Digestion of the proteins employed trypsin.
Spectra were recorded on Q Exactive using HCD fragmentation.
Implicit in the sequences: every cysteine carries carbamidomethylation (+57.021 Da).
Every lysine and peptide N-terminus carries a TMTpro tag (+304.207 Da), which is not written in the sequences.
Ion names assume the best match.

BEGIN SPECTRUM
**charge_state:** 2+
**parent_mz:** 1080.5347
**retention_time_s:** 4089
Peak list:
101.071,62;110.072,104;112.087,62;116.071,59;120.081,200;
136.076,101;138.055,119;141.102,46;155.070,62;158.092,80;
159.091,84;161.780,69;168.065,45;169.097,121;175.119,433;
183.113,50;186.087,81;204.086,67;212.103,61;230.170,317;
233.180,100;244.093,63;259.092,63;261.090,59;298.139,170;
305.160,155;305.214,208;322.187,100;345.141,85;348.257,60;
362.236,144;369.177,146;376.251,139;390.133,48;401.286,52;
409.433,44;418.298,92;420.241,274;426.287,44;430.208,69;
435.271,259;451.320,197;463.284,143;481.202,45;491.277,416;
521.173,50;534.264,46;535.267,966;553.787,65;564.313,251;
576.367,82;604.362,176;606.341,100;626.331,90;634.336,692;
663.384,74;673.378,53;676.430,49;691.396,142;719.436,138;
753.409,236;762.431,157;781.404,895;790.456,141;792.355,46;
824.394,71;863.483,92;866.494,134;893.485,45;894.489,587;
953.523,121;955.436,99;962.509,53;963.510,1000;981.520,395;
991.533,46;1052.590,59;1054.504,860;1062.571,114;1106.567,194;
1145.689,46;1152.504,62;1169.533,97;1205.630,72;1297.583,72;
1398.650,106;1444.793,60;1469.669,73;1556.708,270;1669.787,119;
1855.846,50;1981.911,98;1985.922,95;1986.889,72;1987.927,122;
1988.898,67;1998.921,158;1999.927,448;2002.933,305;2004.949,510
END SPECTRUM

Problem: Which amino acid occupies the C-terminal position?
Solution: Arginine (R).

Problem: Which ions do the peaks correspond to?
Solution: [(175.119, "y1"), (322.187, "y2"), (435.271, "y3"), (564.313, "y4"), (824.394, "y6"), (955.436, "y7"), (1054.504, "y8"), (1169.533, "y9"), (1297.583, "y10"), (1398.650, "y11"), (1469.669, "y12"), (1556.708, "y13"), (1669.787, "y14"), (362.236, "b1"), (491.277, "b2"), (604.362, "b3"), (691.396, "b4"), (762.431, "b5"), (863.483, "b6"), (991.533, "b7"), (1106.567, "b8"), (1205.630, "b9"), (158.092, "y1-NH3"), (305.160, "y2-NH3"), (1152.504, "y9-NH3"), (673.378, "b4-H2O"), (463.284, "a2"), (576.367, "a3"), (345.141, "int TQD"), (390.133, "int MEE"), (521.173, "int MMEE"), (101.071, "immonium Q"), (112.087, "immonium R-NH3"), (120.081, "immonium F"), (305.214, "intact tag")]

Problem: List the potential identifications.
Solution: GEISATQDVMMEEIFR, 99%

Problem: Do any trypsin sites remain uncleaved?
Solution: Missed sites: 0.